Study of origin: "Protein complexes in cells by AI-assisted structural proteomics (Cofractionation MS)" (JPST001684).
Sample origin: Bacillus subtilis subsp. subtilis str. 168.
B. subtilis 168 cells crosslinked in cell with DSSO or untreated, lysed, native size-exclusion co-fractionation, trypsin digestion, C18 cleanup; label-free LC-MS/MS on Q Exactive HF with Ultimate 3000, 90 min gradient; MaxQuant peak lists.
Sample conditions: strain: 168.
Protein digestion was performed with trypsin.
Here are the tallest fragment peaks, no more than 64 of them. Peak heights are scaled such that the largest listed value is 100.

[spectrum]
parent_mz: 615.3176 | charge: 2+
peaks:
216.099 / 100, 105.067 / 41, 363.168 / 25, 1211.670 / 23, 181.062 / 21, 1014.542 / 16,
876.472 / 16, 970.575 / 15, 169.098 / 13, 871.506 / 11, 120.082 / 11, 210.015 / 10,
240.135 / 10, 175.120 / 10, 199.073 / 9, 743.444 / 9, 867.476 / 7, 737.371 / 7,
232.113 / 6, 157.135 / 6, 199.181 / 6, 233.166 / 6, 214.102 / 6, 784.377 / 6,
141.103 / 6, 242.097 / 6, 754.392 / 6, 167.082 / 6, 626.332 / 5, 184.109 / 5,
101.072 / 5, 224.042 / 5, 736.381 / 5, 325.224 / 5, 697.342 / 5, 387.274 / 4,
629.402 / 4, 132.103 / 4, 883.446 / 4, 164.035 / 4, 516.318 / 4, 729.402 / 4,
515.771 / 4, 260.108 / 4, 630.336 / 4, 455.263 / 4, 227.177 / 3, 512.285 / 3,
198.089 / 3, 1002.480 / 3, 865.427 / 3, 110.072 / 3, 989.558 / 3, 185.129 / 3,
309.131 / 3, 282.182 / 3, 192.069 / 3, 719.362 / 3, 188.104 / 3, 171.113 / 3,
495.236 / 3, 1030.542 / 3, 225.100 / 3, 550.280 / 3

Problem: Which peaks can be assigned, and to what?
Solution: 132.103 = y1 +L; 455.263 = y4 +HSV; 512.285 = y5 +G; 626.332 = y6 +N; 754.392 = y7 +Q; 867.476 = y8 +L; 1014.542 = y9 +F; 216.099 = b2 +SQ; 363.168 = b3 +F; 736.381 = y7-18; 198.089 = b2-18; 199.073 = b2-17; 188.104 = a2; 309.131 = int. NGH; 101.072 = imm Q; 110.072 = imm H; 120.082 = imm F

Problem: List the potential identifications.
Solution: SQFLQNGHSVL (prob. 0.99)

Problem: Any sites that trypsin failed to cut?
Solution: No missed sites.

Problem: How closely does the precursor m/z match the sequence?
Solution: The calculated value is m/z 615.3173, and the resulting error is +0.5 ppm.

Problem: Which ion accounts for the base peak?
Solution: mz=216.099; ion=b2; description=the first 2 residues (SQ), charge 1+